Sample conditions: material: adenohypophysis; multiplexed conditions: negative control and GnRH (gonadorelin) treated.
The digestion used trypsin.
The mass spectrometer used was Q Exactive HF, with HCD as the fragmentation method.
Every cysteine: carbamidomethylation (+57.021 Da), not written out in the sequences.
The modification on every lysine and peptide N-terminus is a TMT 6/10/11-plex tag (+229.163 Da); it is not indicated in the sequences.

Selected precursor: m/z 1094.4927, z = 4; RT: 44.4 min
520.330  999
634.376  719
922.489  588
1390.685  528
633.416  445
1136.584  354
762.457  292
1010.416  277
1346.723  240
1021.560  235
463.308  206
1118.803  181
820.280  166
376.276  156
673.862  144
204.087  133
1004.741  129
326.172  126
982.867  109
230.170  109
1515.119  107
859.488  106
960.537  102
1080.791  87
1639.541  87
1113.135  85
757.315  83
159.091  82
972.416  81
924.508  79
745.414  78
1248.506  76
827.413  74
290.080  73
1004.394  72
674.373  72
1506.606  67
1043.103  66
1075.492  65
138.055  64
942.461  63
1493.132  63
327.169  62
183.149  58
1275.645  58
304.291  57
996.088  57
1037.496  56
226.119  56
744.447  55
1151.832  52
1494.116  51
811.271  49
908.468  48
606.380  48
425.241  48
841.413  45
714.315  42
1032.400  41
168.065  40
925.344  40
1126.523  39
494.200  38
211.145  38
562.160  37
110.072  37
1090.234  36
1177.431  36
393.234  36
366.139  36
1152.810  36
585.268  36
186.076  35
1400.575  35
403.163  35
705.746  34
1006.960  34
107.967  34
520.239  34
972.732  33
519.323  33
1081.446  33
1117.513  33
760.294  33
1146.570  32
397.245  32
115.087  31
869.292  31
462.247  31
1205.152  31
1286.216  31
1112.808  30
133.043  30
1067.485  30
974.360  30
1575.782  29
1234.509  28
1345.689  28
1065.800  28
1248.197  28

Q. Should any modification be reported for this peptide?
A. Modifications to report: none.

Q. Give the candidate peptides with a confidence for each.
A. YGAIPQTWEDPGHSDEHTGCCGDNDPIDVCEIGSK [confident]

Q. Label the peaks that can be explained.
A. 376.276 (y1 +K), 463.308 (y2 +S), 520.330 (y3 +G), 633.416 (y4 +I), 762.457 (y5 +E), 922.489 (y6 +C), 1021.560 (y7 +V), 1136.584 (y8 +D), 1346.723 (y10 +PI), 673.862 (y10++), 1575.782 (y12 +ND), 1493.132 (y25++), 393.234 (b1 +Y), 634.376 (b4 +GAI), 859.488 (b6 +PQ), 960.537 (b7 +T), 1390.685 (b10 +WED), 841.413 (b13++ +PGH), 1006.960 (b16++ +SDE), 1075.492 (b17++ +H), 1400.575 (b23++), 1515.119 (b25++ +ND), 1010.416 (b25+++), 1118.803 (b28+++ +PID), 1151.832 (b29+++ +V), 744.447 (y5-H2O), 1117.513 (b18-NH3++), 1506.606 (b25-NH3++), 606.380 (a4), 1090.234 (parent-NH3++++), 183.149 (int. IP-CO), 211.145 (int. IP), 226.119 (int. PQ), 290.080 (int. CE), 326.172 (int. DPI), 327.169 (int. PQT), 403.163 (int. CEI), 425.241 (int. PIDV), 494.200 (int. PGHSD), 585.268 (int. PIDVC), 714.315 (int. PIDVCE), 757.315 (int. PQTWED), 110.072 (imm(H)), 133.043 (imm(C(cam))), 159.091 (imm(W)), 230.170 (whole tag)